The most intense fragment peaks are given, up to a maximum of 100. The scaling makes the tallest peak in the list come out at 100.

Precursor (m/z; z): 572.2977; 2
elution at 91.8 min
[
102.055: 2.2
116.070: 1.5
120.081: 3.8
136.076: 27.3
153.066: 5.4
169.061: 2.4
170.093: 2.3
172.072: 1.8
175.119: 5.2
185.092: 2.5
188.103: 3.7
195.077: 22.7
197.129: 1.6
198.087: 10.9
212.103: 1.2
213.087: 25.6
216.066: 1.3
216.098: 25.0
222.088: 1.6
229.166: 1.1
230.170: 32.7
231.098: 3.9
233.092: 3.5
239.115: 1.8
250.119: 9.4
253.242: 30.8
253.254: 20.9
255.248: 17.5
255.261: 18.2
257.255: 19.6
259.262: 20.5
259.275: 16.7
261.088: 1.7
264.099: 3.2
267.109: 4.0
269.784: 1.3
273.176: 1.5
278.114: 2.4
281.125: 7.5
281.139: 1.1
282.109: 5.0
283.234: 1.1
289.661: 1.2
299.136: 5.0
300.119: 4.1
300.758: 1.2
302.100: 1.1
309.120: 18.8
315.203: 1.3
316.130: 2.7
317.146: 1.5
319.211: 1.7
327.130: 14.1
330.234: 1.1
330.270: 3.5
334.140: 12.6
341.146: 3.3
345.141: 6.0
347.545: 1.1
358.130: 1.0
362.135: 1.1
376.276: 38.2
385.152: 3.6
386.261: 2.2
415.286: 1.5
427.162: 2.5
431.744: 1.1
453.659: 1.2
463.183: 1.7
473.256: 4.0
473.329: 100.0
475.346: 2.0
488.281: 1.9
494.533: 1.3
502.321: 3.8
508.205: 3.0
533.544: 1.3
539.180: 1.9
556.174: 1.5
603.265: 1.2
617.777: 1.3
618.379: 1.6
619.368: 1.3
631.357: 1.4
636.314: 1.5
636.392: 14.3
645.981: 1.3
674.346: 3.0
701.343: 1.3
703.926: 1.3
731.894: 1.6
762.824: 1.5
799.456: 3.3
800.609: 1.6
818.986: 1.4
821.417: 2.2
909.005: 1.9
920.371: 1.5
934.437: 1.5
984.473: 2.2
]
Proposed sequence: (+42.01)-STNYYPK(+229.16)
Estimated confidence: 0.99
Mods: acetylation on the N-terminus and a TMT 6/10/11-plex tag on K7
Calculated monoisotopic mass: 1142.5811 Da
Error: -0.2 ppm
Intensity explained: 41%
Bond coverage: 5 of 6
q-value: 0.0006
Source protein: Uncharacterized protein (MGAL_10B040976, A0A8B6EC38)
Measured neutral mass: 1142.581 Da
Residues whose order the peaks leave open: S1-T2
Peak assignments:
ion	m/z
y2	473.329
y1	376.276
cleaved tag	230.170
Imm-Y	136.076
b2-H2O	213.087
y3	636.392
b3-H2O	327.130
b3	345.141
b2	231.098
y4	799.456
b4	508.205
a1	102.055
y3-H2O	618.379
a3	317.146
y3-NH3	619.368

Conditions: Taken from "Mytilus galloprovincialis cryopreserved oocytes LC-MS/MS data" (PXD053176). Sampled organism(s): Mytilus galloprovincialis. Recorded for this sample: material: oocytes; multiplexed conditions: seawater control, DMSO 1.5 M, ethylene glycol 1.5 M, each cryoprotectant with flash freezing or monitored slow freezing; fraction: 2. Digestion enzyme: trypsin. The mass spectrometer used for acquisition was LTQ Orbitrap Elite.